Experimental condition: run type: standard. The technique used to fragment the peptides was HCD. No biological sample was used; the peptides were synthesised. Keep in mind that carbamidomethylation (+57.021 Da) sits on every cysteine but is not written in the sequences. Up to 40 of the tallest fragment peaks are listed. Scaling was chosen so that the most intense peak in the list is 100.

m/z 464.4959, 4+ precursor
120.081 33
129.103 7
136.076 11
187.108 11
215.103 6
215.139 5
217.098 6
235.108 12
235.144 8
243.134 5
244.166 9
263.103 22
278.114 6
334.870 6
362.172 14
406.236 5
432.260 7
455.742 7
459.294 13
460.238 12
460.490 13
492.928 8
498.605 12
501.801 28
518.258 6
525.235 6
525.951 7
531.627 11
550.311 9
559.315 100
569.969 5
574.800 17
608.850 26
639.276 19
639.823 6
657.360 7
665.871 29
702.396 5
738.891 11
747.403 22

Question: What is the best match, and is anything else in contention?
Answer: FDVYNVDSKTNISKPK
Probability correct: 99%

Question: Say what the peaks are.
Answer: 559.315 (y(10)^2+), 120.081 (immonium F), 665.871 (y(12)^2+), 501.801 (y(9)^2+), 608.850 (y(11)^2+), 263.103 (b(2)), 747.403 (y(13)^2+), 639.276 (b(5)), 362.172 (b(3)), 459.294 (y(4)), 460.490 (prec-NH3^4+ isotope), 235.108 (a(2)), 498.605 (y(13)^3+), 460.238 (prec-NH3^4+), 738.891 (y(13)-NH3^2+), 136.076 (immonium Y), 187.108 (internal DV-CO), 531.627 (y(14)^3+), 244.166 (y(2)), 550.311 (y(10)-H2O^2+), 129.103 (y(1)-H2O), 657.360 (y(12)-NH3^2+), 334.870 (y(9)^3+), 525.235 (b(4)), 278.114 (internal YN), 215.103 (internal DV), 406.236 (y(11)^3+), 569.969 (y(15)^3+)

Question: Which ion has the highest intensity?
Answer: m/z 559.315: y(10)^2+, the last 10 residues (DSKTNISKPK), charge 2+.

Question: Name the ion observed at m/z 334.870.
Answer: The annotation at m/z 334.870 is y(9)^3+, which stands for the last 9 residues (SKTNISKPK), charge 3+.

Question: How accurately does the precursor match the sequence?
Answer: The theoretical value, m/z 464.4954, yields a relative error of +1.2 ppm.